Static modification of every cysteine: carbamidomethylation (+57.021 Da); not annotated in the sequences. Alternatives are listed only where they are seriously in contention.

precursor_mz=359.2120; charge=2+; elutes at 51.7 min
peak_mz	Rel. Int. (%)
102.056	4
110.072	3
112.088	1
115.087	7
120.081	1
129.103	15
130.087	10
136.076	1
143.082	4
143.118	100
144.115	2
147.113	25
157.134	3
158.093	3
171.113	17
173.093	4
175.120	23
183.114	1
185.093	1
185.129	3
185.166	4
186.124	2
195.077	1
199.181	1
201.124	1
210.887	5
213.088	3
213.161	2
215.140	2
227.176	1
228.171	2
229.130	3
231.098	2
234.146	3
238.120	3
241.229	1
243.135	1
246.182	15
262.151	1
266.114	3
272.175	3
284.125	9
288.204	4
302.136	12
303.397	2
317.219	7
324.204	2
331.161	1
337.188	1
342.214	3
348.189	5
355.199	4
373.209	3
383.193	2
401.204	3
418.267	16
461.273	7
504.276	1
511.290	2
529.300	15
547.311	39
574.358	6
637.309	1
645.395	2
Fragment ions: 147.113: y1 +K, 246.182: y2 +V, 317.219: y3 +A, 418.267: y4 +T, 547.311: y5 +E, 171.113: b2 +GL, 401.204: b4 +ET, 129.103: y1-H2O, 130.087: y1-NH3, 228.171: y2-H2O, 201.124: y4-NH3^2, 529.300: y5-H2O, 383.193: b4-H2O, 143.118: a2, 373.209: a4, 173.093: int TA, 213.088: int ET-H2O, 215.140: int LE-CO, 231.098: int ET, 243.135: int LE, 284.125: int ETA-H2O, 302.136: int ETA, 102.056: immonium E
Plausible peptides:
1) GLETAVK (firm)
Chemical formula: C31H56N8O11; Intensity explained: 70%; Cleavages seen: 5 of 6; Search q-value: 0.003; Protein match: Trifunctional enzyme subunit alpha, mitochondrial (Mtpalpha, Q9V397); Position in protein: 419-425; Protein's organism: Drosophila melanogaster; Order not shown by the fragments: G1-L2

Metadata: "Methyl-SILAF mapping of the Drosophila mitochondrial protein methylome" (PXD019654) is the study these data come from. Sample organism: Drosophila melanogaster. Digestion was done with trypsin. Ions fragmented via HCD.